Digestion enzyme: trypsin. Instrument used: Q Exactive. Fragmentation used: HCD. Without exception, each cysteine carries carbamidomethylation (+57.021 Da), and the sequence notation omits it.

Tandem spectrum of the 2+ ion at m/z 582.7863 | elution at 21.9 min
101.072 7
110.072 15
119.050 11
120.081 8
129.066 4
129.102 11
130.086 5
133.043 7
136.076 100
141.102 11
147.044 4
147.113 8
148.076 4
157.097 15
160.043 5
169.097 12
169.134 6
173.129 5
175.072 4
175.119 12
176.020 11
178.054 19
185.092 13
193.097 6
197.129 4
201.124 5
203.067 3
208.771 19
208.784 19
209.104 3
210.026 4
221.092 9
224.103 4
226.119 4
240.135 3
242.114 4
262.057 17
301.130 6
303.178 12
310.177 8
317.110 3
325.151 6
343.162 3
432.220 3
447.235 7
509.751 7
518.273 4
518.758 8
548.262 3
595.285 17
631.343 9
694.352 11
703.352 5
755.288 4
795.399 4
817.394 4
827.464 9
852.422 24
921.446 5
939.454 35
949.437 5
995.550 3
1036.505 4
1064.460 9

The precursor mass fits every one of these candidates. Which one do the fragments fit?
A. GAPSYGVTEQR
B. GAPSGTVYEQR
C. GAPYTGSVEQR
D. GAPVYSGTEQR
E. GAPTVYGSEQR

Final answer: B, GAPSGTVYEQR. Matched b and y ions by option: 9 for A, 12 for B, 8 for C, 8 for D and 8 for E.

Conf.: near certain
Peak identities: 101.072 a2, 129.066 b2, 136.076 immonium Y, 141.102 int. AP-CO, 157.097 int. PS-CO, 169.097 int. AP, 173.129 int. TV-CO, 175.119 y1, 185.092 int. PS, 201.124 int. TV, 224.103 int. PSG-H2O, 226.119 b3, 242.114 int. PSG, 303.178 y2, 343.162 int. PSGT, 432.220 y3, 509.751 y9-H2O^2, 518.758 y9^2, 595.285 y4, 694.352 y5, 795.399 y6, 852.422 y7, 921.446 y8-H2O, 939.454 y8, 1036.505 y9